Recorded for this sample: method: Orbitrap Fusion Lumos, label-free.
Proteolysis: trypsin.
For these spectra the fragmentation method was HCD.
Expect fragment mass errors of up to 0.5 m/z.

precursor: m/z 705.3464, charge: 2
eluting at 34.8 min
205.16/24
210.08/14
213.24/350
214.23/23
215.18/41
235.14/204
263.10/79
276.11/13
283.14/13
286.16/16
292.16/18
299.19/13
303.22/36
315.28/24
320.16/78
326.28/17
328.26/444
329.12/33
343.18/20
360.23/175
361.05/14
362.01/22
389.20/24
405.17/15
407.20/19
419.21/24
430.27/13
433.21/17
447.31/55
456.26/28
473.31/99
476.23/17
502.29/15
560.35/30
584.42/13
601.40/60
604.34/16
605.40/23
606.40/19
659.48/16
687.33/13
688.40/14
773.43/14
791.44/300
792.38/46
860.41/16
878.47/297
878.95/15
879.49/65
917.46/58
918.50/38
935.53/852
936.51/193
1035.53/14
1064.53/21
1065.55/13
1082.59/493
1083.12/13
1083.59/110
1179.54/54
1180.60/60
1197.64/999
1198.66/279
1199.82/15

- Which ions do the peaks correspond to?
  b2: 213.24
y2: 303.22
b3: 328.26
y3: 360.23
y3+i: 361.05
a4: 447.31
y4-NH3: 456.26
y4: 473.31
y7: 791.44
y8: 878.47
y9-H2O: 917.46
y9: 935.53
y9+i: 936.51
y10-H2O: 1064.53
y10: 1082.59
y11-H2O: 1179.54
y11-NH3: 1180.60
y11: 1197.64
y11+i: 1198.66

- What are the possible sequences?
  IVDFGSSCQLGQR
Probability: 0.99
Close rivals: -

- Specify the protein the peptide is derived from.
  Dual specificity tyrosine-phosphorylation-regulated kinase 1A (DYRK1A, Q13627), residues 305 to 317 (shared; other genes: 1).

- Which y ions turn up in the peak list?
  y2, y3, y4, y7, y8, y9, y10 and y11.

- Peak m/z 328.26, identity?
  m/z 328.26 represents b3, namely the first 3 residues (IVD), charge 1+.